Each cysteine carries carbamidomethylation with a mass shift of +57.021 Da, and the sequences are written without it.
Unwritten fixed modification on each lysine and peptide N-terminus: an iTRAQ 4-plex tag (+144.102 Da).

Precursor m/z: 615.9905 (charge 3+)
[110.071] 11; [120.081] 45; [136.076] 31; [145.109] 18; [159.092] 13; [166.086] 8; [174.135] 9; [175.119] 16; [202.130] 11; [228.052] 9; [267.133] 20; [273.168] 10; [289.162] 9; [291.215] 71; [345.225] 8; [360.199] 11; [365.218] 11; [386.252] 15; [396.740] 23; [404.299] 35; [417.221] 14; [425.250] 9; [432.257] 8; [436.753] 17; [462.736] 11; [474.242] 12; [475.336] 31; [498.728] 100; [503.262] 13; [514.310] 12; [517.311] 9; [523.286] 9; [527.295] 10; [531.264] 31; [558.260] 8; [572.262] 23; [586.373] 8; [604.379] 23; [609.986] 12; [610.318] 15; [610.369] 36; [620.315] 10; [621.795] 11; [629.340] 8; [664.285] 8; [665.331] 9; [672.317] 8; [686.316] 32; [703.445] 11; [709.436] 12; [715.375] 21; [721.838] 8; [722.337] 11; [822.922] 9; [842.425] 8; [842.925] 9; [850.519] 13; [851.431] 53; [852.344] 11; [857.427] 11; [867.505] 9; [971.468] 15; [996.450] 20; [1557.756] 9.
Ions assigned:
* 291.215 = y1 +K
* 404.299 = y2 +L
* 475.336 = y3 +A
* 604.379 = y4 +E
* 703.445 = y5 +V
* 850.519 = y6 +F
* 715.375 = y12(2+)
* 822.922 = y14(2+) +SQ
* 202.130 = b1 +G
* 289.162 = b2 +S
* 417.221 = b3 +Q
* 474.242 = b4 +G
* 531.264 = b5 +G
* 996.450 = b9
* 586.373 = y4-H2O
* 174.135 = a1
* 609.986 = precursor-H2O(3+)
* 610.318 = precursor-NH3(3+)
* 120.081 = immonium F
* 145.109 = intact tag
Possible identities:
  GSQGGLSQDFVEALK + a sodium ion in place of a proton (+21.982 Da) (site open) 0.90
From protein: Probable D-lactate dehydrogenase, mitochondrial (Ldhd, Q7TNG8)
Position in protein: 22-36
Observed mass: 1844.950 Da

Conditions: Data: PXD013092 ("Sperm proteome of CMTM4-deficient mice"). Taxonomy: Mus musculus. Sample conditions: material: sperm; itraq mix: Cmtm4 knockout and wild type. Peptides were produced with trypsin as the protease. Recorded on Q Exactive.